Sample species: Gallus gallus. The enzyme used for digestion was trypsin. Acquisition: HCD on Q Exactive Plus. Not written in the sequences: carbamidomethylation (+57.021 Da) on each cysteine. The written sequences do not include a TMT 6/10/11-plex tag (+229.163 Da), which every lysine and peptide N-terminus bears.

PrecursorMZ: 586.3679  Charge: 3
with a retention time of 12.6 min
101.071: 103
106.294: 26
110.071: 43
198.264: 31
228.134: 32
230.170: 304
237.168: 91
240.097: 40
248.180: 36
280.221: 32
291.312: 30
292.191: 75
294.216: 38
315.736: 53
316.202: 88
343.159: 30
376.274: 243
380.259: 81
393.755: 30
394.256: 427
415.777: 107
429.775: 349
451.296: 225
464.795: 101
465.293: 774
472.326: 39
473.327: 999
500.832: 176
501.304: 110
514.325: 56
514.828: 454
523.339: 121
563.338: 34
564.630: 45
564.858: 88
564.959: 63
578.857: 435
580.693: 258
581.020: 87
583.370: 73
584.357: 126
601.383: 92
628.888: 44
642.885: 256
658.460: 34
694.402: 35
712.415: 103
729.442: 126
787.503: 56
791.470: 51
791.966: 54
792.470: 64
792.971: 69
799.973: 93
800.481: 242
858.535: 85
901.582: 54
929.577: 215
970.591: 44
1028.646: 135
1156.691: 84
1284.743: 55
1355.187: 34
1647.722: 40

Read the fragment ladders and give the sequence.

The precursor at m/z 586.3679 with charge 3+ has a neutral mass of 1756.082 Da.

y ladder, starting at 19.018 for water plus a proton, read from the C-terminus:
y1 376.274: +357.256 = K(+229.16)
y2 473.327: +97.053 = P
y3 601.383: +128.056 = Q
y4 729.442: +128.059 = Q
y(n) 970.591: +241.149 = perhaps L/I + Q (order unknown)
From the final y ion to the whole peptide (MH+): 786.50 = a gap (residues unknown)

b series, read from the N-terminus, beginning at a proton (1.007):
b2 658.460: +657.453 = perhaps A + K(+229.16), after taking off the terminal +229.16 (order unknown)
b3 787.503: +129.043 = E
b4 858.535: +71.032 = A
b5 929.577: +71.042 = A
b6 1028.646: +99.069 = V
b7 1156.691: +128.045 = Q
Step from the last b ion to MH+ less water: 582.39 = a gap (residues unknown)

Partial sequence: (657.453 Da)EAAVQQPK.

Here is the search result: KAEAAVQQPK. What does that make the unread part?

[TMT6plex]-K[TMT6plex]A accounts for the 657.453 gap (calc. 657.458).
Its calculated mass is 1756.082 Da, and the precursor gives 1756.082.

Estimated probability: 99%
Assignments: [(101.071, "Q immonium"), (228.134, "internal VQ"), (230.170, "cleaved tag"), (237.168, "y(2)^2"), (294.216, "b(1)^2"), (343.159, "internal AEAA"), (376.274, "y(1)"), (394.256, "b(3)^2"), (429.775, "b(4)^2"), (465.293, "b(5)^2"), (473.327, "y(2)"), (514.828, "b(6)^2"), (578.857, "b(7)^2"), (580.693, "precursor-NH3^3"), (583.370, "y(3)-H2O"), (584.357, "y(3)-NH3"), (601.383, "y(3)"), (642.885, "b(8)^2"), (658.460, "b(2)"), (712.415, "y(4)-NH3"), (729.442, "y(4)"), (787.503, "b(3)"), (858.535, "b(4)"), (901.582, "a(5)"), (929.577, "b(5)"), (970.591, "y(7)"), (1028.646, "b(6)"), (1156.691, "b(7)")]